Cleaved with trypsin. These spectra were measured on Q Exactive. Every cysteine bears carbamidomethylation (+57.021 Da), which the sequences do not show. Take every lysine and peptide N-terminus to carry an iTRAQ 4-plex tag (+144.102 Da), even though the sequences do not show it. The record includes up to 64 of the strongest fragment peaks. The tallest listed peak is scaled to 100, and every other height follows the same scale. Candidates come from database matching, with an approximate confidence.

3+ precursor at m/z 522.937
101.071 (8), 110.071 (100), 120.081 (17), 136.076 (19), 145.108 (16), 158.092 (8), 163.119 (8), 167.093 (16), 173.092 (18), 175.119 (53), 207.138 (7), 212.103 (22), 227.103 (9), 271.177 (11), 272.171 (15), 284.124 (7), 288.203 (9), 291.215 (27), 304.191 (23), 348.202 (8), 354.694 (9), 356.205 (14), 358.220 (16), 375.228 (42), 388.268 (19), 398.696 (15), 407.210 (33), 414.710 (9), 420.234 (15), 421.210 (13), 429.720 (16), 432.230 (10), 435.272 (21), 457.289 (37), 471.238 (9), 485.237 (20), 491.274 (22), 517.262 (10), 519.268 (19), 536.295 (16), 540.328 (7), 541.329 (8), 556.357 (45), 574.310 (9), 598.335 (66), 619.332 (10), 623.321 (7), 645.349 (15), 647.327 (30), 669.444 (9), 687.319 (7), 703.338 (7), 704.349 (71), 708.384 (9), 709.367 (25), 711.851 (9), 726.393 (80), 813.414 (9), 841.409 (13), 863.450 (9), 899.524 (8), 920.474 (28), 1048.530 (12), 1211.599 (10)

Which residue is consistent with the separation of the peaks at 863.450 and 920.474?
The spacing comes out at 57.024. That corresponds to glycine (G), residue mass 57.021.

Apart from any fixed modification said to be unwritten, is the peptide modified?
No, nothing to report.

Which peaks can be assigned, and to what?
imm Q (101.071); imm H (110.071); imm F (120.081); imm Y (136.076); intact tag (145.108); y1-NH3+ (158.092); y1+ (175.119); y2-NH3+ (271.177); y2+ (288.203); b2+ (356.205); b6++ (421.210); y6++ (432.230); y3+ (435.272); b7++ (485.237); a3+ (491.274); parent-NH3+++ (517.262); b3+ (519.268); y4+ (598.335); a4+ (619.332); b4+ (647.327); b5-NH3+ (687.319); b5+ (704.349); y5-NH3+ (709.367); y5+ (726.393); a6+ (813.414); b6+ (841.409); y6+ (863.450); y7+ (920.474); y8+ (1048.530); y9+ (1211.599)

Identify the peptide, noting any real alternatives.
PNYQGHQYFLR (confidence 99%)

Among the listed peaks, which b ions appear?
b2, b3, b4, b5, b6 and b7.

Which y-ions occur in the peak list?
y1, y2, y3, y4, y5, y6, y7, y8 and y9.

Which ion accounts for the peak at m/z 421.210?
m/z 421.210 represents b6++, namely the first 6 residues (PNYQGH), charge 2+.